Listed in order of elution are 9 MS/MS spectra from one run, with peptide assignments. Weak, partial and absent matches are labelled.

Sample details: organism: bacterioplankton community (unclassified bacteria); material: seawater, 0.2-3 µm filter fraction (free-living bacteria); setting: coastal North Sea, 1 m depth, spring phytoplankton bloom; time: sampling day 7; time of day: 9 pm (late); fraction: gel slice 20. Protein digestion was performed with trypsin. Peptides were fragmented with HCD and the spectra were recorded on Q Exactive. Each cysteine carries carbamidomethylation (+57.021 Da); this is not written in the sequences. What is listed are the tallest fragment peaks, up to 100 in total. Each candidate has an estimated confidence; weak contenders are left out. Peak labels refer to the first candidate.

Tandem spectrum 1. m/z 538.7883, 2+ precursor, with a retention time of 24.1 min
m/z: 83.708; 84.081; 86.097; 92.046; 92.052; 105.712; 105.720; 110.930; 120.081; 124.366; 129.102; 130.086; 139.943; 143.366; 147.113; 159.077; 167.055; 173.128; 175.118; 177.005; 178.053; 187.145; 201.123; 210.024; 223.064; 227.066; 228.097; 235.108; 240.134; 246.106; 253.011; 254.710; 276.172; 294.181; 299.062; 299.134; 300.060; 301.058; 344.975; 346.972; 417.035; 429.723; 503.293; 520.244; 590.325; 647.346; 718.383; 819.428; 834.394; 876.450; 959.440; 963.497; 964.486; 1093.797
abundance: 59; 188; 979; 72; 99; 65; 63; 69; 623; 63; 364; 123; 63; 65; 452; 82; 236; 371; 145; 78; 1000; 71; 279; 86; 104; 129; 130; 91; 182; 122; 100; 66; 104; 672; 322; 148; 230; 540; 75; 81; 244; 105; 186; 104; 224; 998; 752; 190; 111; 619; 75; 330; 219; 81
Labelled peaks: 175.118 (y1), 503.293 (y5), 590.325 (y6), 647.346 (y7), 718.383 (y8), 819.428 (y9), 876.450 (y10), 201.123 (b2), 429.723 (y10-H2O^2+), 240.134 (b3-H2O), 173.128 (a2), 159.077 (int(GT)), 228.097 (int(SGT-H2O)), 246.106 (int(SGT)), 86.097 (imm(L/I))
Best hit: LSGTAGSGATVR
Match confidence: 99%

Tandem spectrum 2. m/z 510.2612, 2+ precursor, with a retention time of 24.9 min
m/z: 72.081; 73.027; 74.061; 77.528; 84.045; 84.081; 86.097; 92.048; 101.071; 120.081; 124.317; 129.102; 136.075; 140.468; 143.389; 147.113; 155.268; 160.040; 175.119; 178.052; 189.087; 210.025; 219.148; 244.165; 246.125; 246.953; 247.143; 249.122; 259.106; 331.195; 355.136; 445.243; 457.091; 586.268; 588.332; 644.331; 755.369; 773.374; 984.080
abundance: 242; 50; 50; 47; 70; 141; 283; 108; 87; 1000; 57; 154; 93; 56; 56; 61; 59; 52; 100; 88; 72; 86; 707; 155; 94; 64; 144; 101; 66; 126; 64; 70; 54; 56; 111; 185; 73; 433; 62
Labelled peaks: none
Best hit: unassigned

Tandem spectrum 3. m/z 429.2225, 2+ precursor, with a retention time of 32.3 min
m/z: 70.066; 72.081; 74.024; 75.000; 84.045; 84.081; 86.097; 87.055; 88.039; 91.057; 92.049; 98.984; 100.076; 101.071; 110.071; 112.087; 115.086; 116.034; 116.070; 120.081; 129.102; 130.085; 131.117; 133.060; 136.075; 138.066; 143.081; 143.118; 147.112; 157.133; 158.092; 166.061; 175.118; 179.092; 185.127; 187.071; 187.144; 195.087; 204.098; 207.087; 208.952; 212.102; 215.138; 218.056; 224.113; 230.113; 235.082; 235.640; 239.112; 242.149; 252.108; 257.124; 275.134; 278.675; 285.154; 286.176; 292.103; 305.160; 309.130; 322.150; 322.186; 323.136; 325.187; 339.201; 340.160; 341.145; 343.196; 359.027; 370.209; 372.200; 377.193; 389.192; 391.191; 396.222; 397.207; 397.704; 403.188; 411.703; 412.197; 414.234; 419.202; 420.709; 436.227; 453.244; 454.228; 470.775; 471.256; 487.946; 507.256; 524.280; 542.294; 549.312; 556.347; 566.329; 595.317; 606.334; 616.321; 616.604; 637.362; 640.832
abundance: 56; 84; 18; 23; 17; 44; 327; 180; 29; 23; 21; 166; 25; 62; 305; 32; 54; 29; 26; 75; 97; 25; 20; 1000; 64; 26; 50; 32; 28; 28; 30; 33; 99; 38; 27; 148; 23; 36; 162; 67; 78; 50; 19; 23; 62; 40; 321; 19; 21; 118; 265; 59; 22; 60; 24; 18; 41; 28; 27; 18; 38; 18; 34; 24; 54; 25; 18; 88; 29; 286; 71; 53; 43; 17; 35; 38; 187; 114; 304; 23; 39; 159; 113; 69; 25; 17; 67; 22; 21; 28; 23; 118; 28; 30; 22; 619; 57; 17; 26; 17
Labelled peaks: 175.118 (y1), 322.186 (y2), 436.227 (y3), 549.312 (y4), 606.334 (y5), 372.200 (y6^2+), 252.108 (b2), 309.130 (b3), 158.092 (y1-NH3), 305.160 (y2-NH3), 419.202 (y3-NH3), 235.082 (b2-NH3), 292.103 (b3-NH3), 87.055 (a1), 224.113 (a2), 420.709 (precursor-NH3^2+), 285.154 (int(GIN)), 86.097 (imm(L/I)), 110.071 (imm(H)), 112.087 (imm(R-NH3)), 120.081 (imm(F))
Best hit: NHGINFR
Match confidence: 90%

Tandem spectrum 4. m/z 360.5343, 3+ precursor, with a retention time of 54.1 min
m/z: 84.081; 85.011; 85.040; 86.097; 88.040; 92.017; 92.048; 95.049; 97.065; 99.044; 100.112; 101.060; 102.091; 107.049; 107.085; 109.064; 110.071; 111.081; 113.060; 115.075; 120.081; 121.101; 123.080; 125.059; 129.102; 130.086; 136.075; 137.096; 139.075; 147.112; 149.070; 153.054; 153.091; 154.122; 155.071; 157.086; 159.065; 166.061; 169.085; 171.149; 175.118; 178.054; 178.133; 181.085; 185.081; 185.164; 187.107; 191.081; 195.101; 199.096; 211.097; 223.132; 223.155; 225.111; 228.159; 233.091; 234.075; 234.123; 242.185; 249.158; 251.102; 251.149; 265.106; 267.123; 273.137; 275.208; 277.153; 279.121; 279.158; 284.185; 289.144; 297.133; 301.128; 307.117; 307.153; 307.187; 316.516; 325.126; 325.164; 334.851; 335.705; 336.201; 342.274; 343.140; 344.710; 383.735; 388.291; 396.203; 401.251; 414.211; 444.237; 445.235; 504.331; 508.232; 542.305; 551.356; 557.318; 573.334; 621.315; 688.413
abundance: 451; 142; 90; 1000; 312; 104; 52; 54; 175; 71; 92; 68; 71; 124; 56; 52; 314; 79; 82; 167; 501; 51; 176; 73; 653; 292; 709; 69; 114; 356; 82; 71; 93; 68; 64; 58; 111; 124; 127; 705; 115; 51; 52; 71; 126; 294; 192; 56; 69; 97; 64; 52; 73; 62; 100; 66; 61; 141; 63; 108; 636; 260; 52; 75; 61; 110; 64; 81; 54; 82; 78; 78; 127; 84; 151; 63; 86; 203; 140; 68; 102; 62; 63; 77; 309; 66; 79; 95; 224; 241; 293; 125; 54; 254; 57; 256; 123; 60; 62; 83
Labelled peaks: none
Best hit: no peptide assigned

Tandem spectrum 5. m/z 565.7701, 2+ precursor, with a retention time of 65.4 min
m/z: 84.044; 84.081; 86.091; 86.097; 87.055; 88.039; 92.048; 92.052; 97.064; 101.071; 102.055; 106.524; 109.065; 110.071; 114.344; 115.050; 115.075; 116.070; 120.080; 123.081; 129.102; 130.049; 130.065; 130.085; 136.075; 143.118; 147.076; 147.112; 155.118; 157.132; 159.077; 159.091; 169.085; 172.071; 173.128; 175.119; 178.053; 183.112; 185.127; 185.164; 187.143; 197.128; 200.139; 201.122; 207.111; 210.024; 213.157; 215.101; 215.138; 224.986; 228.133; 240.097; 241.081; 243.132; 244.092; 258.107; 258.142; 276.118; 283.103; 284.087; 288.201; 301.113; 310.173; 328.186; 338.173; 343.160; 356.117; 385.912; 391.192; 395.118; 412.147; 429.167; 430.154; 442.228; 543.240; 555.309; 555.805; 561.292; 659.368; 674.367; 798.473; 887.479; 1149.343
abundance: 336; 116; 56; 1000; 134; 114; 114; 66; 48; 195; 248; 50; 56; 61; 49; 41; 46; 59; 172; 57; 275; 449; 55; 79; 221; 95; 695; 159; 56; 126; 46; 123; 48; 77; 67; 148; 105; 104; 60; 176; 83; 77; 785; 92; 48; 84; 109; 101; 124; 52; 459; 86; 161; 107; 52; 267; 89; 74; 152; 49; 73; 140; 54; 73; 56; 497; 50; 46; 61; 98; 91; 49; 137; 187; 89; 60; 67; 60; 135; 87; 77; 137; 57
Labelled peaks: none
Best hit: no reliable match

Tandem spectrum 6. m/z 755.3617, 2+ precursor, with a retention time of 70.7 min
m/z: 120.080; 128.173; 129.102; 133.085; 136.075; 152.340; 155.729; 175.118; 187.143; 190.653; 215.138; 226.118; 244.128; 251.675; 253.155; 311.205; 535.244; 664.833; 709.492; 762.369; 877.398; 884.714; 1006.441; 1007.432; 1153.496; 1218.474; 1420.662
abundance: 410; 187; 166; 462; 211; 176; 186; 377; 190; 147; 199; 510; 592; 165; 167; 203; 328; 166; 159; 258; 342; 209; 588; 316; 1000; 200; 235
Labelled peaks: 175.118 (y1), 535.244 (y5), 762.369 (y7), 877.398 (y8), 1006.441 (y9), 1153.496 (y10), 244.128 (b3), 1420.662 (y13-H2O), 226.118 (b3-H2O), 187.143 (int(TI-CO)), 215.138 (int(TI)), 120.080 (imm(F))
Best hit: AATIFEDNLGSSER
Match confidence: 99%

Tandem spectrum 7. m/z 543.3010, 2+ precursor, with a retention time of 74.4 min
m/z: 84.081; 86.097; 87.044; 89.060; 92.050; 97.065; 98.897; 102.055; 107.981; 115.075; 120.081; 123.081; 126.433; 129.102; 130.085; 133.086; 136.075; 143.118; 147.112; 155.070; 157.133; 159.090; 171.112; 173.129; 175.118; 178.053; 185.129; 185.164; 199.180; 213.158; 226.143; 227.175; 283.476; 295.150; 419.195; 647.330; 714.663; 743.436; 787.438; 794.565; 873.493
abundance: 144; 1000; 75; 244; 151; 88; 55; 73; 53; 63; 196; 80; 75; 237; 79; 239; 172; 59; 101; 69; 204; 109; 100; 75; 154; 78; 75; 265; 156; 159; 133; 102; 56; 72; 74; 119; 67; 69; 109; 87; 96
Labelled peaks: none
Best hit: unknown

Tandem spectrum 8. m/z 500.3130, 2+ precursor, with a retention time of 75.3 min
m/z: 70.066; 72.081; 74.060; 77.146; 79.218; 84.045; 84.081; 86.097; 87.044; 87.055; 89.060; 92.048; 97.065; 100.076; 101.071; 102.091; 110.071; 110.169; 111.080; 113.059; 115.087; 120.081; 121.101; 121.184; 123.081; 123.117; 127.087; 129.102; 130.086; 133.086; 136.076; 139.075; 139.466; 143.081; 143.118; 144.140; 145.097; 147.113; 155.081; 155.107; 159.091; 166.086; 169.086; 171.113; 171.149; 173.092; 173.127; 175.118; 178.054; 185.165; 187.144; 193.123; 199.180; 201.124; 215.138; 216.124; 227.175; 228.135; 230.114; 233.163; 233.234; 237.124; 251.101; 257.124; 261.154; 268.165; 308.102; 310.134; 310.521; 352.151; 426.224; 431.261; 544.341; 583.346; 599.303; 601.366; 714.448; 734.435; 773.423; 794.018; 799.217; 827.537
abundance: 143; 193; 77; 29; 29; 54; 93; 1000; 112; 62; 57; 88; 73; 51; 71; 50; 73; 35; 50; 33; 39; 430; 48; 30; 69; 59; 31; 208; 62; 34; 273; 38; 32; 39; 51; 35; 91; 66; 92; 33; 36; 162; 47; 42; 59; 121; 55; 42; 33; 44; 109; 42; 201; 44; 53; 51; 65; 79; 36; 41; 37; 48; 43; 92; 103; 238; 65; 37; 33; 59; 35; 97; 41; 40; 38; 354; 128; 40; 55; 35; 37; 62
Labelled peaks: 147.113 (y1), 261.154 (y2), 431.261 (y4), 544.341 (y5), 601.366 (y6), 714.448 (y7), 827.537 (y8), 173.092 (b2), 129.102 (y1-H2O), 130.086 (y1-NH3), 155.081 (b2-H2O), 268.165 (b3-H2O), 145.097 (a2), 228.135 (int(GLG)), 74.060 (imm(T)), 84.081 (imm(K-NH3)), 86.097 (imm(L/I)), 87.055 (imm(N))
Best hit: ATLIGLGLNK
Match confidence: 98%

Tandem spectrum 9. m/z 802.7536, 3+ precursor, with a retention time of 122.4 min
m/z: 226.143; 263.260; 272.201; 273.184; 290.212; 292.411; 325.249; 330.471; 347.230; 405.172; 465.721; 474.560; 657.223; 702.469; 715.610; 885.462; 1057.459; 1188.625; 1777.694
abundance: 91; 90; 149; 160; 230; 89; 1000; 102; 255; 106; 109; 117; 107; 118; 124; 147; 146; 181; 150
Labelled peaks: none
Best hit: none found